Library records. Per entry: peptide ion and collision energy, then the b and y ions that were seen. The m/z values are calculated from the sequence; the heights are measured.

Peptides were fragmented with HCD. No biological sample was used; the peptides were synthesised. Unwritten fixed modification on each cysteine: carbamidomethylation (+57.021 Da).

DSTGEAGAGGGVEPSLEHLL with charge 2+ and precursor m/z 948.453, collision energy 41
<peaks>
203.0663,24 b2+
245.1860,12 y2+
361.1354,16 b4+
382.2449,100 y3+
490.1780,11 b5+
511.2875,23 y4+
561.2151,4 b6+
618.2366,5 b7+
624.3715,8 y5+
711.4036,8 y6+
808.4564,62 y7+
937.4989,6 y8+
1150.6102,5 y11+
1207.6317,8 y12+
1278.6688,3 y13+
1335.6903,4 y14+
</peaks>

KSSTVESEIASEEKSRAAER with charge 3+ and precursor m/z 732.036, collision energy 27
<peaks>
175.1190,22 y1+
216.1343,11 b2+
303.1663,6 b3+
409.2356,5 y7++
503.2824,8 b5+
617.3127,7 y11++
673.8548,13 y12++
738.3761,6 y13++
781.8921,26 y14++
846.4134,53 y15++
895.9476,31 y16++
946.4714,22 y17++
989.9874,59 y18++
1033.5034,100 y19++
</peaks>

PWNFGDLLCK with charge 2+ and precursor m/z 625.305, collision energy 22
<peaks>
147.1128,7 y1+
284.1393,60 b2+
307.1435,13 y2+
398.1823,19 b3+
420.2275,6 y3+
533.3116,12 y4+
545.2507,9 b4+
576.7789,9 y9++
648.3385,2 y5+
705.3600,24 y6+
717.2991,12 b6+
830.3832,2 b7+
852.4284,25 y7+
943.4672,6 b8+
966.4713,100 y8+
1103.4979,5 b9+
1152.5507,22 y9+
</peaks>

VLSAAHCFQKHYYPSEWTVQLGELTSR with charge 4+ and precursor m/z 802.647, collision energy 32
<peaks>
175.1190,12 y1+
213.1598,8 b2+
262.1510,6 y2+
300.1918,2 b3+
363.1987,12 y3+
442.2660,2 b5+
452.2484,2 y8++
476.2827,19 y4+
579.3250,5 b6+
605.3253,11 y5+
640.3017,2 b16+++
645.3461,4 y11++
662.3468,100 y6+
702.3281,2 b17+++
721.8535,3 b12++
736.0107,2 b18+++
739.3556,4 b7+
775.4308,47 y7+
868.4215,2 b22+++
903.4894,39 y8+
959.9489,15 b16++
1002.5579,9 y9+
1014.4825,5 b9+
1052.9885,9 b17++
1103.5123,11 b18++
1153.0466,8 b19++
1217.0759,3 b20++
1442.6997,3 b12+
1605.7631,4 b13+
</peaks>

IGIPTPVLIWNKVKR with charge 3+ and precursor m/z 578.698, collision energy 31
<peaks>
171.1128,23 b2+
175.1190,17 y1+
284.1969,7 b3+
303.2139,2 y2+
402.2823,1 y3+
415.7534,1 y6++
472.2954,1 y7++
528.8375,7 y8++
530.3773,1 y4+
626.8981,100 y10++
644.4202,4 y5+
677.4219,12 y11++
678.4185,3 b7+
725.9483,93 y12++
782.4903,2 y13++
811.0010,8 y14++
830.4995,13 y6+
943.5836,8 y7+
1056.6676,6 y8+
1155.7361,2 y9+
1252.7888,8 y10+
</peaks>

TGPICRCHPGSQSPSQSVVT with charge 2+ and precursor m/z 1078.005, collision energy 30
<peaks>
676.3033,3 b12++
685.3450,6 b6+
717.3777,11 y7+
719.8193,13 b13++
804.4098,5 y8+
811.8618,10 b15++
845.3757,8 b7+
875.8911,36 b16++
919.4070,55 b17++
968.9413,49 b18++
982.4346,100 b8+
998.9700,6 y18++
1018.4755,41 b19++
1027.4807,3 y19++
1136.5088,5 b10+
1173.5746,21 y12+
1223.5408,4 b11+
1351.5994,19 b12+
1438.6315,12 b13+
</peaks>